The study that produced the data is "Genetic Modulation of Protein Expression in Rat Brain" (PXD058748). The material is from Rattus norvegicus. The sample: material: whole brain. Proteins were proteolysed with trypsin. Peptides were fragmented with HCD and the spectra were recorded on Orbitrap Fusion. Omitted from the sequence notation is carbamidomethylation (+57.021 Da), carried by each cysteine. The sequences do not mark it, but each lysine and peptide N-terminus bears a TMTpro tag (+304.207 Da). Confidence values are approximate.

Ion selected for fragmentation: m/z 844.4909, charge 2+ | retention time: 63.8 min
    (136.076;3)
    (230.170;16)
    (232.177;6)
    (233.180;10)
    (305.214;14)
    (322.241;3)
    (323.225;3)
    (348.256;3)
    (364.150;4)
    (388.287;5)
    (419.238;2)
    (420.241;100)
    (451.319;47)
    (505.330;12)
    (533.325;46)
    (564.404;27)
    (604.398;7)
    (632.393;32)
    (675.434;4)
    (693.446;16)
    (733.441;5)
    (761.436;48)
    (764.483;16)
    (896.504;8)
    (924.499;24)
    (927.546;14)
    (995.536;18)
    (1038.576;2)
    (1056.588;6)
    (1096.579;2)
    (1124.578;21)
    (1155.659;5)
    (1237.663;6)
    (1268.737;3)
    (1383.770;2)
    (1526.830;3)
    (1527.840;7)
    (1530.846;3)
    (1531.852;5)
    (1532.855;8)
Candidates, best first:
  DIVEYAELK (99%)
Formula: C65[13C]14H128N12[15N]4O23
Intensity explained: 87%
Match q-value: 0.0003
Observed mass: 1686.967 Da
Order taken from the database: none
Annotation:
136.076	imm. Y
305.214	cleaved tag
364.150	int(EYA)
420.241	b1
451.319	y1
505.330	a2
533.325	b2
564.404	y2
604.398	a3
632.393	b3
675.434	y3-H2O
693.446	y3
733.441	a4
761.436	b4
764.483	y4
896.504	a5
924.499	b5
927.546	y5
995.536	b6
1038.576	y6-H2O
1056.588	y6
1096.579	a7
1124.578	b7
1155.659	y7
1237.663	b8
1268.737	y8